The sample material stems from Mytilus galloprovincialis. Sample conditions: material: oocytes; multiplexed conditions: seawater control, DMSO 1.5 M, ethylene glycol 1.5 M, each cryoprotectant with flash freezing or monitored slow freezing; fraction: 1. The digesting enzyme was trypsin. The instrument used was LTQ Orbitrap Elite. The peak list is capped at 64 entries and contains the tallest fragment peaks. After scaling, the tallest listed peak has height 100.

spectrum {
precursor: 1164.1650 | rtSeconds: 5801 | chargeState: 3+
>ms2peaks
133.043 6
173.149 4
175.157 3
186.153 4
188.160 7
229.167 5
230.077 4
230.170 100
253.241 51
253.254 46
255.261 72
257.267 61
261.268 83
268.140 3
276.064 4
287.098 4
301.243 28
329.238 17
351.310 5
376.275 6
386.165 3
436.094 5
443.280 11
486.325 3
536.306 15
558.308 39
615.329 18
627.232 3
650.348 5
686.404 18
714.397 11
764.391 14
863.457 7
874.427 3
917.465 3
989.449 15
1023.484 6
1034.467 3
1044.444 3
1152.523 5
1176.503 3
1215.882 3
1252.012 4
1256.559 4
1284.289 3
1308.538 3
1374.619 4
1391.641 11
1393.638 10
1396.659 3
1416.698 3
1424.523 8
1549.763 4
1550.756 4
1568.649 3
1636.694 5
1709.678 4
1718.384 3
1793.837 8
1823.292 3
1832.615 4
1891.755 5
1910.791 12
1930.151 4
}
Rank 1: [TMT6plex]-VNDGVC[Carbamidomethyl]DC[Carbamidomethyl]C[Carbamidomethyl]DGTDEDAGRIEC[Carbamidomethyl]VNNC[Carbamidomethyl]K[TMT6plex]
P(correct): 0.99
Next best: -
Chemical formula: C129[13C]8H222N40[15N]2O54S5
Monoisotopic mass: 3489.4729 Da
Bond coverage: 16 of 25
From protein: Glucosidase 2 subunit beta (MGAL_10B008376, A0A8B6BHJ8)
Position in protein: 101-126
Protein's organism: Mytilus galloprovincialis
Order not fixed by the main ion series: C8-D13, E14-D15, A16-I19
Ion assignments: 376.275 y1; 536.306 y2; 650.348 y3; 764.391 y4; 863.457 y5; 1023.484 y6; 1152.523 y7; 1549.763 y11; 1793.837 y13; 329.238 b1; 443.280 b2; 558.308 b3; 615.329 b4; 714.397 b5; 874.427 b6; 989.449 b7; 301.243 a1; 686.404 a5; 287.098 int. NDG; 386.165 int. NDGV; 436.094 int. C[Carbamidomethyl]DC[Carbamidomethyl]; 133.043 immonium C(cam); 230.170 tag ion; 1550.756 y11 isotope